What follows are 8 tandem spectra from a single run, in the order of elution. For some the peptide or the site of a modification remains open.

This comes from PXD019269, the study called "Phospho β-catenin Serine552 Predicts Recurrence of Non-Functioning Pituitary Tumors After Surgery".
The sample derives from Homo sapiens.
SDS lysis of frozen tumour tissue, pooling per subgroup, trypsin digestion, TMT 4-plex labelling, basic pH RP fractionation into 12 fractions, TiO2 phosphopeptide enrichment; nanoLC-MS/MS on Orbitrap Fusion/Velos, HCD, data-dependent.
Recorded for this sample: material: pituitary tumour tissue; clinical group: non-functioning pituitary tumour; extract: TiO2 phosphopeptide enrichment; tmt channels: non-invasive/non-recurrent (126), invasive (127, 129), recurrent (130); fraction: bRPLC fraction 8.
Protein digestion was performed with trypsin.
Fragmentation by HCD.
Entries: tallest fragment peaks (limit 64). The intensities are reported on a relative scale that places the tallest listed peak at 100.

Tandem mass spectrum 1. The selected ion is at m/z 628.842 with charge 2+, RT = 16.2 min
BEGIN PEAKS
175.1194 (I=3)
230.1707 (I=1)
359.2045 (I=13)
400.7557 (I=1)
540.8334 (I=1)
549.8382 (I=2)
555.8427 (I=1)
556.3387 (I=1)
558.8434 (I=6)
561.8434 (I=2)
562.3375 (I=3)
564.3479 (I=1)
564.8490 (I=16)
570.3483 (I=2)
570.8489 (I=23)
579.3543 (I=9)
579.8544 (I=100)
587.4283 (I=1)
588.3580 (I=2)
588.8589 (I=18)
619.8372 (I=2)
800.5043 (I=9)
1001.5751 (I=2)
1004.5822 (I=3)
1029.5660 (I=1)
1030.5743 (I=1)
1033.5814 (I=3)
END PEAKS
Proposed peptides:
* [TMT6plex]-K[TMT6plex]GSS[Phospho]PSR, probability 0.85
* [TMT6plex]-K[TMT6plex]GS[Phospho]SPSR, probability 0.10
These differ only in where the modification sits.
Modified residues: a TMT 6/10/11-plex tag on the N-terminus, a TMT 6/10/11-plex tag on K1 and phosphorylation on S4
Formula: C44[13C]8H92N13[15N]2O18P
Theoretical neutral mass: 1255.6691 Da
Organism: Homo sapiens
Assigned peaks, assuming the first:
175.1194	y1+
230.1707	whole tag
359.2045	y3+
400.7557	b4-H3PO4++
579.8544	prec-H3PO4++
587.4283	b1+
619.8372	prec-H2O++
800.5043	b4-H3PO4+

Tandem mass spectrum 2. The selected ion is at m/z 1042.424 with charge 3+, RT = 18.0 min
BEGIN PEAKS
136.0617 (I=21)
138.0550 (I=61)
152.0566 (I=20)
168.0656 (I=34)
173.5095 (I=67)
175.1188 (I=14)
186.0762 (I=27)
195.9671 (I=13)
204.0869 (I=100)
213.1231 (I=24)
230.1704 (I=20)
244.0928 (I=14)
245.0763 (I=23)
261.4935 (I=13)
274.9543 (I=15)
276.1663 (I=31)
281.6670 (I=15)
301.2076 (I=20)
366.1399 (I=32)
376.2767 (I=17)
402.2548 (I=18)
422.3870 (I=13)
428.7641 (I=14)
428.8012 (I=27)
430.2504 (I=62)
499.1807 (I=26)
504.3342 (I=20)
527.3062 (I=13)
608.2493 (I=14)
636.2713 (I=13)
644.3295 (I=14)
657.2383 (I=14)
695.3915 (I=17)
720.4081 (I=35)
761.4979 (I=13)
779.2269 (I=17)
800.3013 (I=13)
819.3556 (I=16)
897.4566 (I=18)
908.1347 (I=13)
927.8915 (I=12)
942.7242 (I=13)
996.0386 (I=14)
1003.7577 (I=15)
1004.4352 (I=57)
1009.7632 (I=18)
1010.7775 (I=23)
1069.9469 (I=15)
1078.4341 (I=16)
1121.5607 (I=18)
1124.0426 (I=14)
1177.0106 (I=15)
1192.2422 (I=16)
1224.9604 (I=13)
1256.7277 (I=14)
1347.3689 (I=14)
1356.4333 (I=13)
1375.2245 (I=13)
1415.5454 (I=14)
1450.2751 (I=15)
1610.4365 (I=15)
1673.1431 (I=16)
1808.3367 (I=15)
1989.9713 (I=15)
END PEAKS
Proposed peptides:
* [TMT6plex]-AEPPASDSENEDVNQHGSDS[Phospho]ESEETR, probability 0.45
* [TMT6plex]-AEPPASDSENEDVNQHGSDSES[Phospho]EETR, probability 0.35
These differ only in where the modification sits.
Organism: Homo sapiens
Assigned peaks, assuming the first:
175.1188	y1+
230.1704	whole tag
276.1663	y2+
301.2076	b1+
402.2548	a2+
430.2504	b2+
527.3062	b3+
608.2493	y11-H3PO4++
657.2383	y11++
695.3915	b5+
819.3556	y7-H3PO4+
897.4566	b7+
1009.7632	prec-H3PO4+++
1078.4341	y10-H3PO4+

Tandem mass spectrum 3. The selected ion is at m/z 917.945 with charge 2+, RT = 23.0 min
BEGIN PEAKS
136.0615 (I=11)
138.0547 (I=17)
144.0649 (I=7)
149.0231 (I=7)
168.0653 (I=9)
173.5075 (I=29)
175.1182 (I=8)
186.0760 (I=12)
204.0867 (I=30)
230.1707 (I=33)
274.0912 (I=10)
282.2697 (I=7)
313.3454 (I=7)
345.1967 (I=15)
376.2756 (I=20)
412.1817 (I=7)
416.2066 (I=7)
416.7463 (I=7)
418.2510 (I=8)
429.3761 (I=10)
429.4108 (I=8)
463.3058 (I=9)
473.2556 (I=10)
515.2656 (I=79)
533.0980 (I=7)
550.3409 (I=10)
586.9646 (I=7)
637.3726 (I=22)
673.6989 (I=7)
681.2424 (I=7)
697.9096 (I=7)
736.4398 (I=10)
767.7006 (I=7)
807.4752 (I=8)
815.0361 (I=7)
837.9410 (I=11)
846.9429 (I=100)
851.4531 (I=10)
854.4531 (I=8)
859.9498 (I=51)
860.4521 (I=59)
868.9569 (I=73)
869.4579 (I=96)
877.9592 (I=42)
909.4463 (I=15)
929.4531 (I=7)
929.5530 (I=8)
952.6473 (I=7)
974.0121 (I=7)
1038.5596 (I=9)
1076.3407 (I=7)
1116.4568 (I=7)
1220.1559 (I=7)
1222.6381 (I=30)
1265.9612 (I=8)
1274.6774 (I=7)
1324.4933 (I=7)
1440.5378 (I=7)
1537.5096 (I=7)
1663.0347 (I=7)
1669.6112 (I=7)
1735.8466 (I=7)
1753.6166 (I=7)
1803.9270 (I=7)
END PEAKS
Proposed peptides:
* [TMT6plex]-DTS[Phospho]PSSGSAVSSSK[TMT6plex], probability 0.95
Modified residues: a TMT 6/10/11-plex tag on the N-terminus, phosphorylation on S3 and a TMT 6/10/11-plex tag on K14
Formula: C66[13C]8H126N17[15N]2O32P
Theoretical neutral mass: 1833.8763 Da
Organism: Homo sapiens
Assigned peaks:
230.1707	whole tag
345.1967	b1+
376.2756	y1+
418.2510	a2+
463.3058	y2+
515.2656	b3-H3PO4+
550.3409	y3+
637.3726	y4+
736.4398	y5+
807.4752	y6+
868.9569	prec-H3PO4++
869.4579	prec-H3PO4++ M+1
1038.5596	y9+
1222.6381	y11+

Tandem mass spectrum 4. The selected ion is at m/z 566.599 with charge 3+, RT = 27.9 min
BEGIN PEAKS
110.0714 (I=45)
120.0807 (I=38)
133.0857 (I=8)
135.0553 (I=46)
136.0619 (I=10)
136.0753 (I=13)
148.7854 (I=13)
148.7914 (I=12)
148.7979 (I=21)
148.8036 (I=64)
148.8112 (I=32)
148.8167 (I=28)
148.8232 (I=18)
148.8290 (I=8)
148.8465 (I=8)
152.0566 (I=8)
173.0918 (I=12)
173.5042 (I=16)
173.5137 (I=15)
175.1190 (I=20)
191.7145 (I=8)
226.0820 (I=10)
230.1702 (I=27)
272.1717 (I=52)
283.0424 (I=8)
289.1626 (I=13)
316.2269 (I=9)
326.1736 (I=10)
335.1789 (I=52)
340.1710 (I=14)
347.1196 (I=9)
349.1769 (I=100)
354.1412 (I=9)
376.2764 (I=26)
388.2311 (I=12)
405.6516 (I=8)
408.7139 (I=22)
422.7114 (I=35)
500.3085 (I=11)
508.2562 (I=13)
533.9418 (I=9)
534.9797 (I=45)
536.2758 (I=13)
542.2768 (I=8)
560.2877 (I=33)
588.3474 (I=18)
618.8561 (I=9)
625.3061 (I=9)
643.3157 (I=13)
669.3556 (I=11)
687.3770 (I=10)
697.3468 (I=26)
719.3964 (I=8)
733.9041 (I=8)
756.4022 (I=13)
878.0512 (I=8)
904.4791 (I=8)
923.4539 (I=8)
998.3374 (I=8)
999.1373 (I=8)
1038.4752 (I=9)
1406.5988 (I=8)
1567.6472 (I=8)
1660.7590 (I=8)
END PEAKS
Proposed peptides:
* [TMT6plex]-EGGSHFINTSS[Phospho]PR, probability 0.80
* [TMT6plex]-EGGSHFINTS[Phospho]SPR, probability 0.15
* [TMT6plex]-EGGSHFINT[Phospho]SSPR, probability 0.05
These differ only in where the modification sits.
Organism: Homo sapiens
Assigned peaks, assuming the first:
110.0714	imm(H)
120.0807	imm(F)
175.1190	y1+
230.1702	whole tag
272.1717	y2+
340.1710	b5-H2O++
349.1769	b5++
422.7114	b6++
533.9418	prec-H3PO4+++
536.2758	b8++
542.2768	b4-H2O+
560.2877	b4+
643.3157	y6-H3PO4+
669.3556	a5+
697.3468	b5+
756.4022	y7-H3PO4+

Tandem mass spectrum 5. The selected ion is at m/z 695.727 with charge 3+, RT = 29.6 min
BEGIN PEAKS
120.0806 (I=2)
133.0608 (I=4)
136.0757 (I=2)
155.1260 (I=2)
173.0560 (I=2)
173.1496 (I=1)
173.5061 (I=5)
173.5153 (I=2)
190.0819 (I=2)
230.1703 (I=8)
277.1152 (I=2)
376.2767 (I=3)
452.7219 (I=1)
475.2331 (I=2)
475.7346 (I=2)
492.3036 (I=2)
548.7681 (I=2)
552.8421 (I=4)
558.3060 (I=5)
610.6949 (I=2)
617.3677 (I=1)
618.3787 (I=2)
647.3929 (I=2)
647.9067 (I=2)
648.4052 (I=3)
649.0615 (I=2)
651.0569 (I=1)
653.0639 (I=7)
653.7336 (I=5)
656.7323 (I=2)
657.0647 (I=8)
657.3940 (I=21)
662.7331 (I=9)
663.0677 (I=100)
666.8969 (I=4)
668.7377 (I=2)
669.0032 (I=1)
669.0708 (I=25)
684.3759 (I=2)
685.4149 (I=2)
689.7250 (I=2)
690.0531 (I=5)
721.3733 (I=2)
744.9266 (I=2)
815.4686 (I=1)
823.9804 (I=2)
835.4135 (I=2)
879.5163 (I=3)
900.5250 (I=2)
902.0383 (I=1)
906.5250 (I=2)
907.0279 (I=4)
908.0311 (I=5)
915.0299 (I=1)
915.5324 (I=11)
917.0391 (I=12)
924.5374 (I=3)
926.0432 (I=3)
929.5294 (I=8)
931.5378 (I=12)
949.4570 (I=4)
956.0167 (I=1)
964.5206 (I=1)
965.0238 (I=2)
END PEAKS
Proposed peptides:
* [TMT6plex]-IRS[Phospho]SVEK[TMT6plex]ENQK[TMT6plex], probability 0.55
* [TMT6plex]-IRSS[Phospho]VEK[TMT6plex]ENQK[TMT6plex], probability 0.45
These differ only in where the modification sits.
Organism: Homo sapiens
Assigned peaks, assuming the first:
230.1703	whole tag
376.2767	y1+
552.8421	y5++
617.3677	y6++
618.3787	y3+
663.0677	prec-H3PO4+++
666.8969	y7++
685.4149	b8-H3PO4++
689.7250	prec-H2O+++
690.0531	prec-NH3+++
744.9266	y9-H3PO4++
835.4135	b5-NH3+

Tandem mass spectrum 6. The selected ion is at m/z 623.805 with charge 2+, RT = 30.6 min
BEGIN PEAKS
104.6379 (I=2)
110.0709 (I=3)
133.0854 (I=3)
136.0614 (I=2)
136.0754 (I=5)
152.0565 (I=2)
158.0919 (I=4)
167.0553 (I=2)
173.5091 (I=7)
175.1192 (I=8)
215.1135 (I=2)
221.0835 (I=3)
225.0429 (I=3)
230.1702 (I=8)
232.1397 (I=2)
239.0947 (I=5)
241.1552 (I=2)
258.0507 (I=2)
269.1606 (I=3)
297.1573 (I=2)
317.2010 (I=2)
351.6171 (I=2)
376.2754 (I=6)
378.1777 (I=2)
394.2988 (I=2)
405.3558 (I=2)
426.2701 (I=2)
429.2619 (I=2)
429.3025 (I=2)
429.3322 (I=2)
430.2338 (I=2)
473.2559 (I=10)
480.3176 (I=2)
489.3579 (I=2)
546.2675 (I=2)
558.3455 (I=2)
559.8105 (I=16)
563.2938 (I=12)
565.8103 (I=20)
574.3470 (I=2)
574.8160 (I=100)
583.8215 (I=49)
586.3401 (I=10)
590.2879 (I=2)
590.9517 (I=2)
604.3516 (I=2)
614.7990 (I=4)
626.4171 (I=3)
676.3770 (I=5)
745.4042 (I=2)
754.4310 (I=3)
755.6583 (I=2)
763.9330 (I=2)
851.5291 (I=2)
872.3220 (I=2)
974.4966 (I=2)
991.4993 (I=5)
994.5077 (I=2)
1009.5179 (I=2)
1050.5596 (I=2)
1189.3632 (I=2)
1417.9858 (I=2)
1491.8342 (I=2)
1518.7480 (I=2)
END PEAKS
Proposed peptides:
* [TMT6plex]-SSS[Phospho]LPAYGR, probability 0.75
* [TMT6plex]-SS[Phospho]SLPAYGR, probability 0.20
These differ only in where the modification sits.
Organism: Homo sapiens
Assigned peaks, assuming the first:
136.0754	imm(Y)
158.0919	y1-NH3+
175.1192	y1+
215.1135	y2-NH3+
230.1702	whole tag
232.1397	y2+
317.2010	b1+
378.1777	y3-NH3+
473.2559	b3-H3PO4+
546.2675	y5-NH3+
563.2938	y5+
574.8160	prec-H3PO4++
586.3401	b4-H3PO4+
614.7990	prec-H2O++
676.3770	y6+
745.4042	y7-H3PO4+
754.4310	b6-H3PO4+

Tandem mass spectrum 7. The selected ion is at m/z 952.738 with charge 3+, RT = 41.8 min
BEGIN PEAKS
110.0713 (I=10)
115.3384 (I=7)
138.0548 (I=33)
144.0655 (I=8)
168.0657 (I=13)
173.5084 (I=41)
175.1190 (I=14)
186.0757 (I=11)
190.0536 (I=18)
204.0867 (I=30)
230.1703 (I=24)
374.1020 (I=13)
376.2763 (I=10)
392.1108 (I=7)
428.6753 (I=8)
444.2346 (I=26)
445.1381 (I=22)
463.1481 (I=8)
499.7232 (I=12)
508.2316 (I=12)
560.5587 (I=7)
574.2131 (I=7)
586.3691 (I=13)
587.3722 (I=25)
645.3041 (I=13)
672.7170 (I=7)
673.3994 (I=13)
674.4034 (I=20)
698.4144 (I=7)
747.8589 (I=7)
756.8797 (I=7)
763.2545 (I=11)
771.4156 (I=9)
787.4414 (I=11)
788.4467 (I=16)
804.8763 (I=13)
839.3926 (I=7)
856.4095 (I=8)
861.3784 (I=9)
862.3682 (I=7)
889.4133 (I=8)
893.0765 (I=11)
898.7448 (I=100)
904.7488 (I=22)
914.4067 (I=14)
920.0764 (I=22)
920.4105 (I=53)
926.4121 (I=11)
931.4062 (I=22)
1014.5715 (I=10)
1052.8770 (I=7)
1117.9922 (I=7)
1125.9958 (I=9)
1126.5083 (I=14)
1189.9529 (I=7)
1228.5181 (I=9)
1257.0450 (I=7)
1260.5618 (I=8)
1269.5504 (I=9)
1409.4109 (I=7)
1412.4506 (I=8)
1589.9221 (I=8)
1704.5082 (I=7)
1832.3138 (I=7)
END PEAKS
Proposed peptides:
* [TMT6plex]-ENGDESHLPERDS[Phospho]LSEEDWM[Oxidation]R, probability 0.75
* [TMT6plex]-ENGDESHLPERDSLS[Phospho]EEDWM[Oxidation]R, probability 0.10
These differ only in where the modification sits.
Organism: Homo sapiens
Assigned peaks, assuming the first:
110.0713	imm(H)
175.1190	y1+
230.1703	whole tag
444.2346	y3-CH4SO+
499.7232	b7++
508.2316	y3+
645.3041	b4+
804.8763	b12++
839.3926	b13-H3PO4++
861.3784	b6+
920.0764	prec-H3PO4+++
920.4105	prec-H3PO4+++ M+1
931.4062	prec-CH4SO+++
1125.9958	b18-H3PO4++

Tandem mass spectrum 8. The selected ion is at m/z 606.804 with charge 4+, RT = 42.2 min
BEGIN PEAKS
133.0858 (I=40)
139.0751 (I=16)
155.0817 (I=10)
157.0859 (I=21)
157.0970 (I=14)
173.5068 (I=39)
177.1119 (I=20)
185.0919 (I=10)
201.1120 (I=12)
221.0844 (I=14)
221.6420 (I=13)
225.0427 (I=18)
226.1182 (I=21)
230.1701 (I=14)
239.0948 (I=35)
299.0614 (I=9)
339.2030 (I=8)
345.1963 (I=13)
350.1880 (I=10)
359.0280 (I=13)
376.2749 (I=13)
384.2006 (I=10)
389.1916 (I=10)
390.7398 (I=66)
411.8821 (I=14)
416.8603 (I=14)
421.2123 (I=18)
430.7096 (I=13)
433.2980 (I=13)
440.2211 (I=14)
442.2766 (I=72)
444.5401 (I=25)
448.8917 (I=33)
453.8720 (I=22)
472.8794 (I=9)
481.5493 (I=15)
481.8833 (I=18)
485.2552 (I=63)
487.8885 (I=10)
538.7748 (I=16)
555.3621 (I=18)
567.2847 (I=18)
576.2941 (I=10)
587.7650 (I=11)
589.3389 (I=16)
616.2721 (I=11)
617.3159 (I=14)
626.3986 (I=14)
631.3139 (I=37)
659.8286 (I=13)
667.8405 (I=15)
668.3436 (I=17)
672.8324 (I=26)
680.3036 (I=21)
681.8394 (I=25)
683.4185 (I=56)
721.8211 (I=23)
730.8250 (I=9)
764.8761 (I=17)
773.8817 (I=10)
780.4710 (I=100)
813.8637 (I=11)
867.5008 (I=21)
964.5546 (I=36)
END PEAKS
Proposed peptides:
* [TMT6plex]-DAS[Phospho]PGRGSHGQTPSPGALPLGR, probability 0.98
Modified residues: a TMT 6/10/11-plex tag on the N-terminus and phosphorylation on S3
Formula: C96[13C]4H164N32[15N]O35P
Theoretical neutral mass: 2423.1910 Da
Organism: Homo sapiens
Assigned peaks:
155.0817	PG internal
157.0970	PS-CO internal
185.0919	PS internal
221.6420	y4++
226.1182	PGA internal
230.1701	whole tag
339.2030	PGAL internal
345.1963	b1+
390.7398	y8++
442.2766	y4+
453.8720	b11+++
485.2552	b3-H3PO4+
538.7748	b9-H3PO4++
555.3621	y5+
567.2847	b10-H3PO4++
587.7650	b9++
616.2721	b10++
626.3986	y6+
631.3139	b11-H3PO4++
680.3036	b11++
681.8394	b12-H3PO4++
683.4185	y7+
721.8211	b12-H2O++
730.8250	b12++
773.8817	b14-H3PO4++
780.4710	y8+
813.8637	b14-H2O++
867.5008	y9+
964.5546	y10+